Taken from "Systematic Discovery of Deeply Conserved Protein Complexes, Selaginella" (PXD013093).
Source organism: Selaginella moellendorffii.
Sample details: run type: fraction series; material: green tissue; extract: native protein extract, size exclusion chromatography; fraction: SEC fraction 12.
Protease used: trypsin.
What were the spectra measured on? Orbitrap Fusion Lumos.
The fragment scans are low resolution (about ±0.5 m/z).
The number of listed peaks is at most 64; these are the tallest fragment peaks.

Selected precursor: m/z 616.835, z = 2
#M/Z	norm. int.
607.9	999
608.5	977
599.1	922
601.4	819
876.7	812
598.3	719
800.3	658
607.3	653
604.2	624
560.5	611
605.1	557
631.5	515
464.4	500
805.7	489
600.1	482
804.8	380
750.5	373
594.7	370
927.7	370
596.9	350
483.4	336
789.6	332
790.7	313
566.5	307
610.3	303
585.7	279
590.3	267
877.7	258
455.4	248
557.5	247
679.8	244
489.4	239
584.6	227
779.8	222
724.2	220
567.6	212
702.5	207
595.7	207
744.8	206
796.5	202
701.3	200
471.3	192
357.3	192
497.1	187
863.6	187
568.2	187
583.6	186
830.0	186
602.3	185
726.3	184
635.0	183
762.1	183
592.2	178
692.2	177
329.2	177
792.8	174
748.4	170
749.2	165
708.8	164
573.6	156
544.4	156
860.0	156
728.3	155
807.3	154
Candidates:
#1 SLGVSSAAASNLR (confidence 0.99)
Modifications: none | Formula: C50H89N17O19 | Theoretical neutral mass: 1231.6521 Da | Share of listed intensity explained: 20% | Backbone bonds with an ion: 7 of 12 | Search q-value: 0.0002 | Measured neutral mass: 1231.655 Da | Order not shown by the fragments: L2-V4, S10-R13
Fragment ions: 357.3 [b4], 489.4 [y4], 560.5 [y5], 573.6 [y12^2], 607.9 [precursor-18^2], 631.5 [y6], 702.5 [y7], 789.6 [y8], 876.7 [y9], 877.7 [y9 iso1]